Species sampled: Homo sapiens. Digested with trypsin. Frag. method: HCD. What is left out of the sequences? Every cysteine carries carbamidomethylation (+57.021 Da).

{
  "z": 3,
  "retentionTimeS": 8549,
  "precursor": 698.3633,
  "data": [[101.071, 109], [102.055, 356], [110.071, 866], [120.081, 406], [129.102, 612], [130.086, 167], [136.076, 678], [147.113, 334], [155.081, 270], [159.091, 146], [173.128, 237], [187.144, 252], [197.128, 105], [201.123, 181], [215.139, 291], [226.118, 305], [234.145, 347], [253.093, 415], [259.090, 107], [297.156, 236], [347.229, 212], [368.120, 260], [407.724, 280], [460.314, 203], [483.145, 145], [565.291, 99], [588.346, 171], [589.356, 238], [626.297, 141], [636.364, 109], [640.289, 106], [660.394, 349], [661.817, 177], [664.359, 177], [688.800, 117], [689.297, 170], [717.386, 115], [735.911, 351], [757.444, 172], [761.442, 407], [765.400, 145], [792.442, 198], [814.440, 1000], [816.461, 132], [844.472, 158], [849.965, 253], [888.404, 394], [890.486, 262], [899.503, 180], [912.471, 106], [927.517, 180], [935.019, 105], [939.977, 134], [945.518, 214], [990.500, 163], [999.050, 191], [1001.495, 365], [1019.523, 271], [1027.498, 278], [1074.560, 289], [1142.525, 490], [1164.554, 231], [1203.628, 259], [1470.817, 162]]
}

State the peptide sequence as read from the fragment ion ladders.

Precursor neutral mass is 2092.068 Da (m/z 698.3633, charge state 3+).

y series read C-terminus first; origin at water plus a proton (19.018):
y1 147.113: +128.095 = K
y2 234.145: +87.032 = S
y3 347.229: +113.084 = L/I
y4 460.314: +113.085 = L/I
y5 589.356: +129.042 = E
y6 660.394: +71.038 = A
y7 761.442: +101.048 = T
y8 890.486: +129.044 = E
y9 1019.523: +129.037 = E
Remainder from the last y ion to MH+: 1073.55 = a stretch that the mass alone does not identify

b-ion ladder, read starting at the N-terminus, from a single proton (1.007):
b2 215.139: +214.132 = perhaps L/I + T (order unknown)
b? 757.444: +542.305 = a stretch that the mass alone does not identify
b? 844.472: +87.028 = S
b? 945.518: +101.046 = T
b? 1074.560: +129.042 = E

That gives [214.132 Da][542.305 Da]STEEETAELLSK; these steps do not settle the rest. L stands for leucine or isoleucine, which have the same mass.

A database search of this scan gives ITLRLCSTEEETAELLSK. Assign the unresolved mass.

IT weighs 214.132, for the gap of 214.132.
LRLC(cam) weighs 542.300, for the gap of 542.305.
The peptide's calculated mass is 2092.072 Da.

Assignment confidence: very strong
Peaks accounted for:
* 129.102 = y1-H2O
* 761.442 = y7
* 102.055 = Imm-E
* 660.394 = y6
* 234.145 = y2
* 147.113 = y1
* 215.139 = b2
* 1074.560 = b9
* 1019.523 = y9
* 890.486 = y8
* 187.144 = a2
* 589.356 = y5
* 945.518 = b8
* 347.229 = y3
* 460.314 = y4
* 757.444 = b6
* 130.086 = y1-NH3
* 990.500 = y17^2
* 844.472 = b7
* 939.977 = y16^2
* 197.128 = b2-H2O